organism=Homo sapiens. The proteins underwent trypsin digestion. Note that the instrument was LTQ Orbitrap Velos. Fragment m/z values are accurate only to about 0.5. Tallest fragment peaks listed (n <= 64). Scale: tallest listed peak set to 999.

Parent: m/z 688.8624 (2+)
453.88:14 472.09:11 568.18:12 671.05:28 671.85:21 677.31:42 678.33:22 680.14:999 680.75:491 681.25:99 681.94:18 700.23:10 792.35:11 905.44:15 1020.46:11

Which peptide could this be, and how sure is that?
QIDDIDVRFQK
Confidence: secure, 99%
Close rivals: none close

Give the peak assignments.
b4 472.09; b5-NH3 568.18; y5 677.31; y5 isotope 678.33; precursor-H2O++ 680.14; precursor-NH3++ 680.75; b6 700.23

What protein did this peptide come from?
Apolipoprotein B-100 (APOB, P04114), residues 4122 to 4132.

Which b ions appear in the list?
b4 and b6.

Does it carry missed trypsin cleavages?
The number of missed sites is 1: after R8.